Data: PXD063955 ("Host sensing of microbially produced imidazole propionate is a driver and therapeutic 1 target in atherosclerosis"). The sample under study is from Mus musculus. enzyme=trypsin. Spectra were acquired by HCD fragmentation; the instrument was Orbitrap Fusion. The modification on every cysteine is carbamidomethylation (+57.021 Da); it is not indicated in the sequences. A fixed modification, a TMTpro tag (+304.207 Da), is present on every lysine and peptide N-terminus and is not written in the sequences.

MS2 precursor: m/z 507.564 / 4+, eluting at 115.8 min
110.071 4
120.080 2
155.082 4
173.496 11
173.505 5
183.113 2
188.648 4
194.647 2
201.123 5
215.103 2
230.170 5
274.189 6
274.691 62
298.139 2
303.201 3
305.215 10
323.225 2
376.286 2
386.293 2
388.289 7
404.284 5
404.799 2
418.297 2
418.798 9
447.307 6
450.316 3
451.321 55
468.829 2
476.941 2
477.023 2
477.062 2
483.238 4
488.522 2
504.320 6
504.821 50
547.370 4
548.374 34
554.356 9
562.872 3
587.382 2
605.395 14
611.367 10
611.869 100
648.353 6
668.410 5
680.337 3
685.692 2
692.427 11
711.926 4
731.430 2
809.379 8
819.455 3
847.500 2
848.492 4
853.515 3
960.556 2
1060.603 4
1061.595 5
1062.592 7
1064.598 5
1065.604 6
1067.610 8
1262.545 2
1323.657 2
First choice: VKGDVDISGPK
Est. probability: 99%
Modifications: only the fixed ones
Formula: C72[13C]21H158N16[15N]6O26
Theoretical neutral mass: 2026.2244 Da
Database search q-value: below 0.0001
Taxon: Mus musculus
Precursor neutral mass: 2026.227 Da
Assigned peaks: 611.869: b6++, 274.691: y2++, 451.321: y1+, 504.821: b4++, 548.374: y2+, 605.395: y3+, 692.427: y4+, 305.215: whole tag, 418.798: b2++, 554.356: b5++, 447.307: b3++, 201.123: int. IS, 404.284: b1+, 668.410: b7++, 155.082: int. GP, 711.926: b8++, 303.201: y3++, 587.382: y3-H2O+, 215.103: int. DV, 731.430: b9-H2O++, 376.286: a1+, 183.113: int. IS-H2O